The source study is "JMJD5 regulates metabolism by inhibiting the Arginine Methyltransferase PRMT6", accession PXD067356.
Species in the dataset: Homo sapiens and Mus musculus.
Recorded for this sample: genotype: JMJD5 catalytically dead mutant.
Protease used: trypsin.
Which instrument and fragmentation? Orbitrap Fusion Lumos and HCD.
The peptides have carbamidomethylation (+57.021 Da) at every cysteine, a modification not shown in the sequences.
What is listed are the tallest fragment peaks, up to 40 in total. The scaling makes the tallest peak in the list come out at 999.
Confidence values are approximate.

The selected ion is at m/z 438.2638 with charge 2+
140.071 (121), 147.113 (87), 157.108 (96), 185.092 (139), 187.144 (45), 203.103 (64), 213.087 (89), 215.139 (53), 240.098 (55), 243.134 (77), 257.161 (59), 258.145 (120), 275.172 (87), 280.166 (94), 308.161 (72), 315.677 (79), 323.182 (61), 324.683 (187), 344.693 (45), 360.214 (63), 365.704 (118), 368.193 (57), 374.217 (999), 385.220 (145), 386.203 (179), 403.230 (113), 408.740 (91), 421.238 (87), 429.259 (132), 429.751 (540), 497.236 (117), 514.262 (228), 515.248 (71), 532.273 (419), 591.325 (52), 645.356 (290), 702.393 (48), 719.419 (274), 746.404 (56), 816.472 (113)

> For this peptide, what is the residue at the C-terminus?
It is lysine (K).

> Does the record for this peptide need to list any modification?
The answer is no.

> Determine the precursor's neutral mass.
A neutral mass of 874.513 Da follows from (m/z − 1.00728) × 2.

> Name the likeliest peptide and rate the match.
RPGYRVK
Reliability: 0.95
Runners-up: none found

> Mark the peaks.
147.11 y(1)
719.42 y(6)
360.21 y(6)^2
315.68 b(5)^2
702.39 y(6)-NH3
429.26 parent-H2O^2
429.75 parent-NH3^2

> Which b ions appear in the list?
b5.

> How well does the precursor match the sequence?
The theoretical value, m/z 438.2641, yields a relative error of -0.8 ppm.

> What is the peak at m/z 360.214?
m/z 360.214, ion y(6)^2, the last 6 residues (PGYRVK), charge 2+.

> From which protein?
Histone deacetylase complex subunit SAP18 (SAP18, O00422, Homo sapiens), residues 98 to 104; the same sequence is also encoded elsewhere (other genes: 2).